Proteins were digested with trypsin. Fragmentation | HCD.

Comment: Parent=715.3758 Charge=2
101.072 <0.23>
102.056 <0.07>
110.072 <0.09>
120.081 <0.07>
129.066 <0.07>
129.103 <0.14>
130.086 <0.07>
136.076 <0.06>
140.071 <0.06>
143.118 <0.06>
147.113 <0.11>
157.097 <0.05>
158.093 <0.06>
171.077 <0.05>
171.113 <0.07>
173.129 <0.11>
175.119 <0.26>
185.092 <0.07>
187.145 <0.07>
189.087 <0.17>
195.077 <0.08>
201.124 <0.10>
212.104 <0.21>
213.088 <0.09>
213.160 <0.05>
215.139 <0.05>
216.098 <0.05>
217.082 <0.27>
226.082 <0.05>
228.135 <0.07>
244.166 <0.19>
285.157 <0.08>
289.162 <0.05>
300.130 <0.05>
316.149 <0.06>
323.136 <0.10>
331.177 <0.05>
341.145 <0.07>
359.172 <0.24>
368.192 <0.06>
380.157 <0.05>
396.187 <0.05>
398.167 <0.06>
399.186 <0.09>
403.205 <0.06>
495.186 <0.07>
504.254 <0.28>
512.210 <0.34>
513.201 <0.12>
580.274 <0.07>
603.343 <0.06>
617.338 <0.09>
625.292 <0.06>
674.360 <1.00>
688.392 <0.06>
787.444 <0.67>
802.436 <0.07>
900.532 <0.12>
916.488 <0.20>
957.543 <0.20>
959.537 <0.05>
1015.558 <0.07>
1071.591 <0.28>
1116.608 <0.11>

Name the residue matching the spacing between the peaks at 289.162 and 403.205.
The peaks are 114.043 apart, matching asparagine (N) with residue mass 114.043.

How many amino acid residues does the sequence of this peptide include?
Residues: 14.

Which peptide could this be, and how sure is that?
ETQNGLIGITNGGR - almost certain

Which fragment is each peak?
101.072 -> imm(Q), 102.056 -> a1, 143.118 -> internal GL-28, 158.093 -> y1-17, 171.113 -> internal GL, 175.119 -> y1, 187.145 -> internal IT-28, 213.088 -> b2-18, 215.139 -> internal IT, 216.098 -> internal TN, 285.157 -> internal NGL, 289.162 -> y3, 300.130 -> internal QNG, 341.145 -> b3-18, 403.205 -> y4, 504.254 -> y5, 512.210 -> b5-18, 617.338 -> y6, 625.292 -> b6-18, 674.360 -> y7, 787.444 -> y8, 900.532 -> y9, 957.543 -> y10, 1071.591 -> y11